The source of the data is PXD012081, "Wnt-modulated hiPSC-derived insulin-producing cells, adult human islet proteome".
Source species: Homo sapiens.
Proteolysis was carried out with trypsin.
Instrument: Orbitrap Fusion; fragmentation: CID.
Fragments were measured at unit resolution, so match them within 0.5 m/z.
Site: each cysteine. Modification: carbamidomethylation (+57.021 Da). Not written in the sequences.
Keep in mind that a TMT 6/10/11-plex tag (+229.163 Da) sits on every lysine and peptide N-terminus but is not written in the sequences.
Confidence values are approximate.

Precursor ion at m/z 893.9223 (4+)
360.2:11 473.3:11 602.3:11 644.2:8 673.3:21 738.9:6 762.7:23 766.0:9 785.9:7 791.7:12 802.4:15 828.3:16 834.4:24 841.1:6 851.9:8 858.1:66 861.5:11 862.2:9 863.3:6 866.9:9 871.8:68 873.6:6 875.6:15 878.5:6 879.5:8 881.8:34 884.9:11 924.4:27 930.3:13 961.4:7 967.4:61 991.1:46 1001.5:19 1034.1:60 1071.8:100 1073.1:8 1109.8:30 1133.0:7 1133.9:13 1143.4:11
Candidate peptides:
  RKQDDADQDMMM[+15.9949]AGM[+15.9949]ASQAAQEAEINAR [20%]
  RKQDDADQDMM[+15.9949]MAGM[+15.9949]ASQAAQEAEINAR [20%]
  RKQDDADQDMM[+15.9949]M[+15.9949]AGMASQAAQEAEINAR [15%]
  RKQDDADQDM[+15.9949]MMAGM[+15.9949]ASQAAQEAEINAR [15%]
  none of these [30%]
Positional isomers that this scan does not fully resolve.
Observed mass: 3571.660 Da
Peak labels, assuming the first:
360.2 11 y3
473.3 11 y4
602.3 11 y5
644.2 8 y12(2+) or b7(2+)
673.3 21 y6
738.9 6 unknown
762.7 23 b16(3+)
766.0 9 b9(2+)
785.9 7 unknown
791.7 12 b17(3+)
802.4 15 y7
828.3 16 unknown
834.4 24 b18(3+)
841.1 6 unknown
851.9 8 unknown
858.1 66 b19(3+)
861.5 11 unknown
862.2 9 unknown
863.3 6 unknown
866.9 9 unknown
871.8 68 unknown
873.6 6 unknown
875.6 15 unknown
878.5 6 unknown
879.5 8 unknown
881.8 34 b20(3+) or y17-18(2+)
884.9 11 unknown
924.4 27 b21(3+)
930.3 13 unknown
961.4 7 unknown
967.4 61 b22(3+)
991.1 46 b23(3+)
1001.5 19 y9
1034.1 60 unknown
1071.8 100 b25(3+)
1073.1 8 unknown
1109.8 30 b26(3+)
1133.0 7 unknown
1133.9 13 unknown
1143.4 11 y21(2+) or b16(2+)